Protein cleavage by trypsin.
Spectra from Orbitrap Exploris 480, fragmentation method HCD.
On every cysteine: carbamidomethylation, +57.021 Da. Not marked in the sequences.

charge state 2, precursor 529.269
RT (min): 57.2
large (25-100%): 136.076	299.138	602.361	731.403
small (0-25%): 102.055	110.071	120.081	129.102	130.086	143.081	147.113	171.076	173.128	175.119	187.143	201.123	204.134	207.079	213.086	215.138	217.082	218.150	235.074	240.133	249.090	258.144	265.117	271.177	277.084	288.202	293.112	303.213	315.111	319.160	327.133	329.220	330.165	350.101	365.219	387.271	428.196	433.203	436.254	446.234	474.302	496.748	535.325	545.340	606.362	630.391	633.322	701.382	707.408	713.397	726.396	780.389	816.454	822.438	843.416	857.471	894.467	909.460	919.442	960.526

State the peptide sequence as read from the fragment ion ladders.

The precursor m/z of 529.269 at charge 2+ translates to a neutral mass of 1056.523 Da.

y series, C-terminal end first, starting from the mass of water plus a proton (19.018):
y1 175.119: +156.101 = R
y2 288.202: +113.083 = L/I
y3 387.271: +99.069 = V
y4 474.302: +87.031 = S
y5 545.340: +71.038 = A
y6 602.361: +57.021 = G
y7 731.403: +129.042 = E
y8 894.467: +163.064 = Y
Intact peptide (MH+) less the final y ion: 163.06 = Y

The matched peptide reads YYEGASVIR and has a calculated mass of 1056.524 Da. These steps cannot tell L from I.

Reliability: almost certain, 99%
Matched peaks:
102.06,immonium E
136.08,immonium Y
175.12,y_1
240.13,internal ASV-H2O
258.14,internal ASV
265.12,internal YE-CO
271.18,y_2-NH3
288.20,y_2
293.11,internal YE
299.14,a_2
327.13,b_2
387.27,y_3
474.30,y_4
545.34,y_5
602.36,y_6
713.40,y_7-H2O
731.40,y_7
894.47,y_8